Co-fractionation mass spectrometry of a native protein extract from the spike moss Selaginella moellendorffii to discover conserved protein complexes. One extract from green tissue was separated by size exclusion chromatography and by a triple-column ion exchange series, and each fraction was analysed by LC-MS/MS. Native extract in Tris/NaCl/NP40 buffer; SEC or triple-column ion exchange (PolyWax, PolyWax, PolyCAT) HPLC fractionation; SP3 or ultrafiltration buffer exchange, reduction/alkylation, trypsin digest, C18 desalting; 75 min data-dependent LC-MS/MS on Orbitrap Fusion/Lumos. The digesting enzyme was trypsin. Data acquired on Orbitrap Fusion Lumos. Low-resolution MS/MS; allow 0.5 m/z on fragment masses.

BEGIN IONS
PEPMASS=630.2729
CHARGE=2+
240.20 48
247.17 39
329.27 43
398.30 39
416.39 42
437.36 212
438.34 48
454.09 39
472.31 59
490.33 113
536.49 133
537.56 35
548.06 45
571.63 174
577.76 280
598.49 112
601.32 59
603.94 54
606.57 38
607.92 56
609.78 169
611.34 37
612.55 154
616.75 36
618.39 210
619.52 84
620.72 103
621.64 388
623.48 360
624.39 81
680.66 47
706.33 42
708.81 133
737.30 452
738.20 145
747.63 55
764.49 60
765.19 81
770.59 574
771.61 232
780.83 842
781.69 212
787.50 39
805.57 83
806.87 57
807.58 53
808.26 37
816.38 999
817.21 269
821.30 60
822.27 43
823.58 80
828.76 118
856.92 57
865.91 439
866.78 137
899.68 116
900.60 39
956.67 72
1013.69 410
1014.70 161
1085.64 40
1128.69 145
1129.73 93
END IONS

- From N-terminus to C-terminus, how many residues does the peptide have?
  Number of residues: 11.

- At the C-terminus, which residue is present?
  Arginine [R].

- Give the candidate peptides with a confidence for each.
  * MDGGEFSVFDR - secure

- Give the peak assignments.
  437.36 y3 +FDR; 536.49 y4 +V; 623.48 y5 +S; 770.59 y6 +F; 899.68 y7 +E; 956.67 y8 +G; 1013.69 y9 +G; 1128.69 y10 +D; 247.17 b2 +MD; 490.33 b5 +GGE; 823.58 b8 +FSV; 1085.64 b10 +FD; 472.31 b5-H2O; 805.57 b8-H2O; 621.64 p-H2O^2+; 438.34 y3 13C; 537.56 y4 13C; 624.39 y5 13C; 771.61 y6 13C; 900.60 y7 13C; 1014.70 y9 13C; 1129.73 y10 13C

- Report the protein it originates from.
  Inositol-1-monophosphatase (SELMODRAFT_167524, D8R2X6), residues 299 to 309; it is shared, with other genes numbering 1.